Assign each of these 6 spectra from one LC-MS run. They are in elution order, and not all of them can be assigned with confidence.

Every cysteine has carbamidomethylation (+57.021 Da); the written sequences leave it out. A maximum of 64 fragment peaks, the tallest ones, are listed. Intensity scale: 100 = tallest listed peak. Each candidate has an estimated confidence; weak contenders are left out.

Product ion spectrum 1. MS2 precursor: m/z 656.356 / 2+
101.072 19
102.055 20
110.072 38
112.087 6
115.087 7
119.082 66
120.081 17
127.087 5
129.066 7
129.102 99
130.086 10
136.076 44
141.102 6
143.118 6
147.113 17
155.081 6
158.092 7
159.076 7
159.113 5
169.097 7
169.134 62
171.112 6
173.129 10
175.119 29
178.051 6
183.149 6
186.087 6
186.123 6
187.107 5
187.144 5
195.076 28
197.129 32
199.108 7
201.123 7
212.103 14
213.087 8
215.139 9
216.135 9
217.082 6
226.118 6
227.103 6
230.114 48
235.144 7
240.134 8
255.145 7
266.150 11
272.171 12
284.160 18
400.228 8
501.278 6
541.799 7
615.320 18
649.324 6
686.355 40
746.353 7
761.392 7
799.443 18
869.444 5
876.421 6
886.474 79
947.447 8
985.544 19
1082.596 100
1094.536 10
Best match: TQPVSLANTQPR
Confidence: high
Annotation: 101.072: immonium Q; 112.087: immonium R-17; 158.092: y_1-17; 175.119: y_1; 212.103: b_2-18; 213.087: b_2-17; 230.114: b_2; 255.145: y_2-17; 266.150: internal PVS-18; 272.171: y_2; 284.160: internal PVS; 400.228: y_3; 501.278: y_4; 541.799: y_10(2+); 615.320: y_5; 686.355: y_6; 799.443: y_7; 869.444: y_8-17; 886.474: y_8; 985.544: y_9; 1082.596: y_10

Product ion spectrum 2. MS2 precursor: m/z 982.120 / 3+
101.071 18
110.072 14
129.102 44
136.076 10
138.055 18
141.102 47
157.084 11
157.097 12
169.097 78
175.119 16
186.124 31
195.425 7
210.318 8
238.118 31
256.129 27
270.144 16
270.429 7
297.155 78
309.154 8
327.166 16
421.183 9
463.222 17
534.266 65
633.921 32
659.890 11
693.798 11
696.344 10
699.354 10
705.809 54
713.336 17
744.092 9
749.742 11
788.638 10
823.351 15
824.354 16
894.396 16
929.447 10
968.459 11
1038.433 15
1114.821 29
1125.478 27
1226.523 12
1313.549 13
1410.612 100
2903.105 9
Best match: PASAPSTTPASPATPAQ(deam)PSTSGSASSDAGSGSR
Confidence: low
Close rivals: PASAPSTTPASPATPAQPSTSGSASSDAGSGSR as its M+1 isotope, very low
A deamidated peptide is hard to tell from a heavier isotope of the unmodified one.
Annotation (first sequence): 141.102: a_2; 169.097: b_2; 175.119: y_1; 238.118: b_3-18; 256.129: b_3; 270.144: internal TPA; 309.154: b_4-18; 327.166: b_4; 463.222: y_5; 534.266: y_6; 705.809: y_16(2+); 713.336: b_8; 823.351: y_9; 824.354: y_9 isotope; 894.396: y_10; 968.459: b_11; 1038.433: y_12; 1125.478: y_13; 1226.523: y_14; 1313.549: y_15; 1410.612: y_16

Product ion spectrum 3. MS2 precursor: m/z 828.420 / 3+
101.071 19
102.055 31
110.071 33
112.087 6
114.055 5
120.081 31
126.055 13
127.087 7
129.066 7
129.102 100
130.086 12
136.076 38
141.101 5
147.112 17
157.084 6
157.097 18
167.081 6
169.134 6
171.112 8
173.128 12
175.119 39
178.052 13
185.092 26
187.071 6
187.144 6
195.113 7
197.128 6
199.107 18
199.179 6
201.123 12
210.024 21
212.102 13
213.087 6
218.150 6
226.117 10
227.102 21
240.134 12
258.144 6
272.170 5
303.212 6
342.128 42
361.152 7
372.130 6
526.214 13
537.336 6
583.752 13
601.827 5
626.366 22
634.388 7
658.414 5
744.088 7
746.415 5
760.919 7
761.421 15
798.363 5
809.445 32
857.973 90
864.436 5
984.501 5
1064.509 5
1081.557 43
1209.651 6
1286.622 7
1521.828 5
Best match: (carb)-AEPSPEDPPPTLKPETQPPEKR
Confidence: fairly high
Annotation: 101.071: immonium Q; 102.055: immonium E; 112.087: immonium R-17; 175.119: y_1; 303.212: y_2; 342.128: internal PED; 526.214: internal PSPED; 537.336: internal PPTLK; 634.388: internal PPPTLK; 760.919: y_13(2+); 809.445: y_14(2+); 857.973: y_15(2+); 984.501: y_8; 1081.557: y_9; 1209.651: y_10

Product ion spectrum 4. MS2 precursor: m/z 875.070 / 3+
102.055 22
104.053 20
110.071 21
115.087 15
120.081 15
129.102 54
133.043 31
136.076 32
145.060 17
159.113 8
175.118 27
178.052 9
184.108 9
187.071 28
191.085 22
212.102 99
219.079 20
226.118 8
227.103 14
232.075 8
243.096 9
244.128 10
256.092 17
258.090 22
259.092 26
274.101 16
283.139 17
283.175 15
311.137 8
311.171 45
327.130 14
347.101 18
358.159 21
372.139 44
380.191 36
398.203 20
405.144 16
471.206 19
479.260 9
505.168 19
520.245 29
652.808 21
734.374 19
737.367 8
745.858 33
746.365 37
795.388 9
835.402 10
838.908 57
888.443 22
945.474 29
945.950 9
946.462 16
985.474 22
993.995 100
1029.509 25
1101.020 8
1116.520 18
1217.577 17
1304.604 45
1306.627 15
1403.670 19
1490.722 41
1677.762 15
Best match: MSGECAPNVSVSVSTSHTTISGGGSRG as its M+1 isotope
Confidence: fairly high
Annotation: 102.055: immonium E; 104.053: immonium M; 110.071: immonium H; 133.043: immonium C(cam); 191.085: a_2; 219.079: b_2; 256.092: internal SGE-18; 258.090: b_3-18; 274.101: internal SGE; 283.139: internal APN; 311.171: internal PNV; 347.101: internal GEC; 398.203: internal PNVS; 405.144: b_4; 652.808: y_14(2+); 745.858: y_16(2+); 746.365: y_16(2+) isotope; 795.388: y_17(2+); 838.908: y_18(2+); 888.443: y_19(2+); 945.474: y_20(2+); 985.474: y_21-17(2+); 993.995: y_21(2+); 1029.509: y_11; 1101.020: y_23-17(2+); 1116.520: y_12; 1217.577: y_13; 1304.604: y_14; 1403.670: y_15; 1490.722: y_16

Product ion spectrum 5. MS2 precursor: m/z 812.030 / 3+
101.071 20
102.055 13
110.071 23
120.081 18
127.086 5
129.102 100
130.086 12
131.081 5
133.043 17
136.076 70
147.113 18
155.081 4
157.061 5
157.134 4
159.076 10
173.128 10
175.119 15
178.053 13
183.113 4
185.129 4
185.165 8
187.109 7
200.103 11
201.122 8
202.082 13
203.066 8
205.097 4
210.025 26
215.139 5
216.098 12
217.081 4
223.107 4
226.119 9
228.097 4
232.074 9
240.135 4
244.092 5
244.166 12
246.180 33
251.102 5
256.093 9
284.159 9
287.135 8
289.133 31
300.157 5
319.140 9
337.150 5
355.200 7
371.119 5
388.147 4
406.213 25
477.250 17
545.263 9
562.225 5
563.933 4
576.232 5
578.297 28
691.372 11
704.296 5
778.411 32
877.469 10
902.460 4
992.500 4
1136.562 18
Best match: GGSYSQAASSDSAQGSDVSLTACKV as its M+1 isotope
Confidence: low
Close rivals: GGSYSQAASSDSAQ(deam)GSDVSLTACKV, very low
A deamidated peptide is hard to tell from a heavier isotope of the unmodified one.
Annotation (first sequence): 101.071: immonium Q; 133.043: immonium C(cam); 136.076: immonium Y; 202.082: b_3; 246.180: y_2; 287.135: internal SQA; 388.147: internal QGSD; 406.213: y_3; 477.250: y_4; 562.225: b_6-18; 578.297: y_5; 691.372: y_6; 704.296: b_8-18; 778.411: y_7; 877.469: y_8; 992.500: y_9; 1136.562: y_11

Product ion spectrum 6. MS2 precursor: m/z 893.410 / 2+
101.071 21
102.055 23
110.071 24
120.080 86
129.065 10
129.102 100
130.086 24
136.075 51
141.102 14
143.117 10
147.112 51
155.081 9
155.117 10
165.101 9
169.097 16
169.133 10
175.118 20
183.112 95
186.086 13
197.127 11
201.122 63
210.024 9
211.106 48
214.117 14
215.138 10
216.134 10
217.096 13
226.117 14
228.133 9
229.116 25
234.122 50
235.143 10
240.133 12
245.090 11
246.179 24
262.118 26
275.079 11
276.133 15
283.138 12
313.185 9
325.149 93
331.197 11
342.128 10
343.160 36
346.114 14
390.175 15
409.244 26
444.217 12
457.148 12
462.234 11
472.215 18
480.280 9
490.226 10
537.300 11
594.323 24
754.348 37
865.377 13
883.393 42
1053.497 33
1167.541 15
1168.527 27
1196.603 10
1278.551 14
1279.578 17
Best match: EVNFQN(deam)GIECGGAYVK
Confidence: fairly high
Close rivals: EVNFQ(deam)NGIECGGAYVK, very low
Positional isomers that this scan does not fully resolve.
Annotation (first sequence): 101.071: immonium Q; 102.055: a_1; 120.080: immonium F; 129.065: internal GA; 129.102: y_1-18; 130.086: y_1-17; 136.075: immonium Y; 147.112: y_1; 186.086: internal GGA; 201.122: a_2; 211.106: b_2-18; 214.117: internal VN; 229.116: b_2; 234.122: internal NF-28; 246.179: y_2; 262.118: internal NF; 275.079: internal CGG; 276.133: internal FQ; 325.149: b_3-18; 343.160: b_3; 346.114: internal CGGA; 390.175: internal NFQ; 409.244: y_3; 462.234: a_4; 472.215: b_4-18; 480.280: y_4; 490.226: b_4; 537.300: y_5; 594.323: y_6; 754.348: y_7; 865.377: y_8-18; 883.393: y_8; 1053.497: y_10; 1168.527: y_11

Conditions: The sample under study is from Homo sapiens. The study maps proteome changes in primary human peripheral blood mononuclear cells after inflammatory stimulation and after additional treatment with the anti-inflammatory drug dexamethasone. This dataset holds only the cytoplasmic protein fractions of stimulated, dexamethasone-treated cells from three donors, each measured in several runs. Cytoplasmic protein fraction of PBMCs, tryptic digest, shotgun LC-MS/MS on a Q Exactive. Fragment ions were generated by HCD.